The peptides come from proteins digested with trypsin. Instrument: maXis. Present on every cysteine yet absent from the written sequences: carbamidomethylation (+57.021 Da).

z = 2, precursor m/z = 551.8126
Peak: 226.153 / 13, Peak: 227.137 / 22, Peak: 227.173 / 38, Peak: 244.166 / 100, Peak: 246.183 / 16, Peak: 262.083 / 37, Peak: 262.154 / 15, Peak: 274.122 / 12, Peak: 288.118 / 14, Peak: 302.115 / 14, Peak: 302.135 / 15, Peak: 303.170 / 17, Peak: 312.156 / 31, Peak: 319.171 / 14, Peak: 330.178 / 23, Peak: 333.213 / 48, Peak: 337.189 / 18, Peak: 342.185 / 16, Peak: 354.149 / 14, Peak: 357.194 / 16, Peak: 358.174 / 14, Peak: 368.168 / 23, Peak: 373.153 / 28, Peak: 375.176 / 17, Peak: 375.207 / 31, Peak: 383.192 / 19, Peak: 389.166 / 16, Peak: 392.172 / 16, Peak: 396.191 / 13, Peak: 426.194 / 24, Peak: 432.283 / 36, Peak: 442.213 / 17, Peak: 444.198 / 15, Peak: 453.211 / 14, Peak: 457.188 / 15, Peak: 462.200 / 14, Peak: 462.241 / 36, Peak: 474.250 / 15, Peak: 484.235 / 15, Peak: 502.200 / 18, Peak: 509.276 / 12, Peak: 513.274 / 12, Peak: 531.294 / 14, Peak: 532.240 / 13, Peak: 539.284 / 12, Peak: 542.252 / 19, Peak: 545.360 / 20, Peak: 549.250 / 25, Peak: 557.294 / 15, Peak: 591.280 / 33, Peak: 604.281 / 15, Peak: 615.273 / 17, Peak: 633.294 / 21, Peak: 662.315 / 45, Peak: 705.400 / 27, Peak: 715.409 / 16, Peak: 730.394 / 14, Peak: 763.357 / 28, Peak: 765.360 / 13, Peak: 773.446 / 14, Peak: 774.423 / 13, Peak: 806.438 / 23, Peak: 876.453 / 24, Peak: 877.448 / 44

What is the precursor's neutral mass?
M = (m/z − 1.00728) × 2 = 1101.611 Da.

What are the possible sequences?
#1 LLLTAESMPK, almost certain

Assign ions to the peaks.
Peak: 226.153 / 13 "y2-H2O", Peak: 227.137 / 22 "y2-NH3", Peak: 227.173 / 38 "b2", Peak: 244.166 / 100 "y2", Peak: 246.183 / 16 "n/a", Peak: 262.083 / 37 "n/a", Peak: 262.154 / 15 "n/a", Peak: 274.122 / 12 "n/a", Peak: 288.118 / 14 "internal AES", Peak: 302.115 / 14 "n/a", Peak: 302.135 / 15 "internal TAE", Peak: 303.170 / 17 "n/a", Peak: 312.156 / 31 "n/a", Peak: 319.171 / 14 "n/a", Peak: 330.178 / 23 "n/a", Peak: 333.213 / 48 "n/a", Peak: 337.189 / 18 "n/a", Peak: 342.185 / 16 "n/a", Peak: 354.149 / 14 "n/a", Peak: 357.194 / 16 "y3-H2O", Peak: 358.174 / 14 "y3-NH3", Peak: 368.168 / 23 "n/a", Peak: 373.153 / 28 "n/a", Peak: 375.176 / 17 "n/a", Peak: 375.207 / 31 "y3", Peak: 383.192 / 19 "n/a", Peak: 389.166 / 16 "internal TAES", Peak: 392.172 / 16 "n/a", Peak: 396.191 / 13 "n/a", Peak: 426.194 / 24 "n/a", Peak: 432.283 / 36 "n/a", Peak: 442.213 / 17 "n/a", Peak: 444.198 / 15 "n/a", Peak: 453.211 / 14 "n/a", Peak: 457.188 / 15 "n/a", Peak: 462.200 / 14 "n/a", Peak: 462.241 / 36 "y4", Peak: 474.250 / 15 "n/a", Peak: 484.235 / 15 "n/a", Peak: 502.200 / 18 "n/a", Peak: 509.276 / 12 "n/a", Peak: 513.274 / 12 "n/a", Peak: 531.294 / 14 "n/a", Peak: 532.240 / 13 "n/a", Peak: 539.284 / 12 "n/a", Peak: 542.252 / 19 "n/a", Peak: 545.360 / 20 "n/a", Peak: 549.250 / 25 "n/a", Peak: 557.294 / 15 "n/a", Peak: 591.280 / 33 "y5", Peak: 604.281 / 15 "n/a", Peak: 615.273 / 17 "n/a", Peak: 633.294 / 21 "n/a", Peak: 662.315 / 45 "y6", Peak: 705.400 / 27 "n/a", Peak: 715.409 / 16 "n/a", Peak: 730.394 / 14 "n/a", Peak: 763.357 / 28 "y7", Peak: 765.360 / 13 "n/a", Peak: 773.446 / 14 "n/a", Peak: 774.423 / 13 "n/a", Peak: 806.438 / 23 "n/a", Peak: 876.453 / 24 "y8", Peak: 877.448 / 44 "n/a"

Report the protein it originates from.
Uncharacterized protein T5M16.14 (T5M16.14, Q9CAQ1), residues 59 to 68; it is shared, with other genes numbering 4.

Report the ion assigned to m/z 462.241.
m/z 462.241 is labelled y4, which refers to the last 4 residues (SMPK), charge 1+.

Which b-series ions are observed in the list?
b2.